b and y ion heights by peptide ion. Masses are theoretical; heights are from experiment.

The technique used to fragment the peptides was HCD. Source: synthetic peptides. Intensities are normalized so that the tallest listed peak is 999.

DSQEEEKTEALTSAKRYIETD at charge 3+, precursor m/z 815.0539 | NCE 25
927.976 999 y16(2+)
992.497 400 y17(2+)
1057.018 400 y18(2+)

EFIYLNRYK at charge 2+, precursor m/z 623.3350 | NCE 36
147.113 30 y1
277.118 460 b2
310.176 30 y2
347.206 10 y5(2+)
390.202 60 b3
428.737 80 y6(2+)
466.277 40 y3
485.279 30 y7(2+)
580.320 280 y4
693.404 500 y5
856.468 999 y6
936.494 20 b7
969.552 350 y7
1116.620 20 y8

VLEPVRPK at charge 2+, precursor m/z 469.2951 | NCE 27
213.160 569 b2
244.166 30 y2
298.698 150 y5(2+)
342.202 120 b3
363.219 60 y6(2+)
400.267 20 y3
419.761 90 y7(2+)
499.335 20 y4
596.388 999 y5
694.425 10 b6
725.430 589 y6
838.515 70 y7

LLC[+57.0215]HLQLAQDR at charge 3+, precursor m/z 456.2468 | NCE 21
175.119 20 y1
227.175 130 b2
245.124 20 y4(2+)
290.146 20 y2
301.666 10 y5(2+)
383.207 70 b6(2+)
418.204 100 y3
439.749 30 b7(2+)
475.268 10 b8(2+)
489.242 150 y4
490.767 60 y8(2+)
524.265 30 b4
570.783 999 y9(2+)
602.326 130 y5
627.325 430 y10(2+)
637.349 20 b5
730.384 40 y6
765.408 50 b6
843.468 30 y7
878.492 10 b7

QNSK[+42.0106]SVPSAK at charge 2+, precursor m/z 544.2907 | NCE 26
147.113 70 y1
218.150 50 y2
243.109 100 b2
305.182 60 y3
330.141 70 b3
379.724 50 y7(2+)
402.235 999 y4
423.240 140 y8(2+)
480.261 20 y9(2+)
500.246 10 b4
501.303 140 y5
588.335 460 y6
686.347 20 b6
758.441 80 y7
845.473 200 y8
959.516 30 y9

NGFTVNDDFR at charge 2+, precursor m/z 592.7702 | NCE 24
172.072 200 b2
175.119 50 y1
319.140 460 b3
322.187 170 y2
420.188 100 b4
433.704 30 y7(2+)
437.214 40 y3
507.238 100 y8(2+)
535.749 20 y9(2+)
552.241 50 y4
666.284 519 y5
765.353 390 y6
866.400 999 y7
1013.469 130 y8
1070.490 30 y9

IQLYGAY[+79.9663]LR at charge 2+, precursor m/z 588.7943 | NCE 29
175.119 50 y1
242.150 649 b2
288.203 20 y2
355.234 170 b3
411.681 50 y6(2+)
468.223 20 y7(2+)
531.233 40 y3
532.252 10 y8(2+)
602.270 60 y4
659.291 509 y5
822.355 649 y6
935.439 999 y7

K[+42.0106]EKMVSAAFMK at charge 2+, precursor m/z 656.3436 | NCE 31
147.113 939 y1
278.153 999 y2
300.155 729 b2
408.718 100 b7(2+)
425.222 480 y3
428.250 100 b3
444.236 320 b8(2+)
496.259 160 y4
506.770 320 y9(2+)
559.291 320 b4
567.296 110 y5
654.328 589 y6
658.359 260 b5
753.396 759 y7
816.428 150 b7
884.437 829 y8
887.466 679 b8
1012.532 839 y9
1034.534 569 b9
1141.574 390 y10
1165.574 130 b10

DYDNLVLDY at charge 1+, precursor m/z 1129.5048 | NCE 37
182.081 50 y1
279.098 999 b2
297.108 70 y2
394.124 819 b3
508.167 460 b4
621.251 749 b5
720.320 20 b6

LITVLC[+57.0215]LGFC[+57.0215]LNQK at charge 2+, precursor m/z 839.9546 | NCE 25
147.113 90 y1
227.175 250 b2
275.171 70 y2
328.223 260 b3
389.214 200 y3
427.292 320 b4
502.298 120 y4
540.376 140 b5
570.270 30 y9(2+)
626.812 150 y10(2+)
662.329 200 y5
676.347 50 y11(2+)
700.406 150 b6
726.871 180 y12(2+)
809.397 230 y6
813.490 90 b7
866.419 959 y7
870.512 30 b8
979.503 470 y8
1017.580 40 b9
1139.534 999 y9
1252.618 769 y10
1351.686 190 y11
1452.734 320 y12

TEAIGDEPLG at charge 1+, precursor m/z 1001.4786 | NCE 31
189.123 180 y2
231.098 290 b2
286.176 999 y3
302.135 829 b3
415.219 180 y4
587.267 130 y6
700.351 100 y7
716.310 110 b7